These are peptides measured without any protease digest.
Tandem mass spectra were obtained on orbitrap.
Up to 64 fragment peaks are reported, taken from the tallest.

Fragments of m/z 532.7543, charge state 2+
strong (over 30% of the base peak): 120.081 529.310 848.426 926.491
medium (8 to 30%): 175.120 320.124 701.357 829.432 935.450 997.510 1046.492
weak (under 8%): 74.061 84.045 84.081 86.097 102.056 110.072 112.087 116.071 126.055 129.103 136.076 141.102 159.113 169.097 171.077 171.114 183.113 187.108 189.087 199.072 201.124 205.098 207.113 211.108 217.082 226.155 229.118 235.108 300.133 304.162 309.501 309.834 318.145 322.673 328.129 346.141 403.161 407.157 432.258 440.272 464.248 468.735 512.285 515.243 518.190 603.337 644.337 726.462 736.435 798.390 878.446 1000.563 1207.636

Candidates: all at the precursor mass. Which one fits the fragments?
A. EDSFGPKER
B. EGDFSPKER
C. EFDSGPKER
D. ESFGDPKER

D, i.e. ESFGDPKER.

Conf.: confident
Interpreted peaks:
m/z 84.045: E-H2O immonium
m/z 84.081: K-NH3 immonium
m/z 102.056: a1
m/z 112.087: R-NH3 immonium
m/z 120.081: F immonium
m/z 175.120: y1
m/z 189.087: a2
m/z 199.072: b2-H2O
m/z 205.098: int FG
m/z 207.113: int SF-CO
m/z 217.082: b2
m/z 226.155: int PK
m/z 235.108: int SF
m/z 304.162: y2
m/z 320.124: int FGD
m/z 322.673: y5^2
m/z 346.141: b3-H2O
m/z 403.161: b4-H2O
m/z 407.157: int SFGD
m/z 432.258: y3
m/z 512.285: y4-NH3
m/z 518.190: b5-H2O
m/z 529.310: y4
m/z 644.337: y5
m/z 701.357: y6
m/z 848.426: y7
m/z 935.450: y8